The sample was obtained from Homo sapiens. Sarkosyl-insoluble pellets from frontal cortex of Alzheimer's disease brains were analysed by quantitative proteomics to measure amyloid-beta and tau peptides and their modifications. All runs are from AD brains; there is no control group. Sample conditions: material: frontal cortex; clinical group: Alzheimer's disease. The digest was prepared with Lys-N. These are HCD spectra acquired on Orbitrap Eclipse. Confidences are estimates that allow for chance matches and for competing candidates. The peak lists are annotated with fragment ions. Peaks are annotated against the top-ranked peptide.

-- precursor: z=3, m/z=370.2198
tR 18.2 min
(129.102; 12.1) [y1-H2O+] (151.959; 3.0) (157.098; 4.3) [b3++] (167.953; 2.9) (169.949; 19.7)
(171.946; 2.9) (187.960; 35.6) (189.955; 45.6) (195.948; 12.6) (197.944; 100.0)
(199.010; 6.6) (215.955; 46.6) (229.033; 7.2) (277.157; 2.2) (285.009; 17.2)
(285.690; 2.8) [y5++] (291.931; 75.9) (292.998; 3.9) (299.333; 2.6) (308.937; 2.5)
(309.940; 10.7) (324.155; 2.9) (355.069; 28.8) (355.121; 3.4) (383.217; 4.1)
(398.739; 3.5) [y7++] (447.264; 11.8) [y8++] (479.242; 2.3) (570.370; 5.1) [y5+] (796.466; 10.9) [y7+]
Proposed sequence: KSPPEPRVAK [0.90]
Modified residues: none | Formula: C49H85N15O14 | Mass error: -2.2 ppm | Intensity explained: 10% | Cleavages seen: 3 of 9 | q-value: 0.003 | From protein: NADH-cytochrome b5 reductase 1 (CYB5R1, Q9UHQ9) | Observed mass: 1107.638 Da